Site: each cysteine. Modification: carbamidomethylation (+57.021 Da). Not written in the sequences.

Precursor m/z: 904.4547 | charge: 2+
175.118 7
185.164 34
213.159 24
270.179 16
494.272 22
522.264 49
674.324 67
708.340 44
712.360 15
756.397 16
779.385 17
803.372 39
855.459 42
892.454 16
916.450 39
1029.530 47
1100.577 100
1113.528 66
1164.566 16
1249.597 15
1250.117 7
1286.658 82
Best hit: ALAEHWALIEPLCER
Certainty: more likely than not
Competing matches: ALAEHWALLEPLCER (less likely)
Neutral mass: 1806.895 Da
Peak assignments, taking the likeliest candidate: 175.118 (y1), 494.272 (b9-H2O^2+), 522.264 (b5), 674.324 (y5), 708.340 (b6), 712.360 (y11^2+), 779.385 (b7), 803.372 (y6), 892.454 (b8), 916.450 (y7), 1029.530 (y8), 1100.577 (y9), 1286.658 (y10)

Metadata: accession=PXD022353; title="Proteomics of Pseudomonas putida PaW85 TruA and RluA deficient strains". The biological material was derived from Pseudomonas putida KT2440. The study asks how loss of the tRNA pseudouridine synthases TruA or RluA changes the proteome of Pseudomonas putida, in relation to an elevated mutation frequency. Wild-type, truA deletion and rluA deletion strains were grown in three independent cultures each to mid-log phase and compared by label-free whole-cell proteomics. The sample: strain: PaW85 (KT2440 isogenic); material: whole cells; genotype: rluA deletion; medium: M9 glucose + casamino acids; time: mid-log phase. The protease used was trypsin. Acquired on LTQ Orbitrap XL.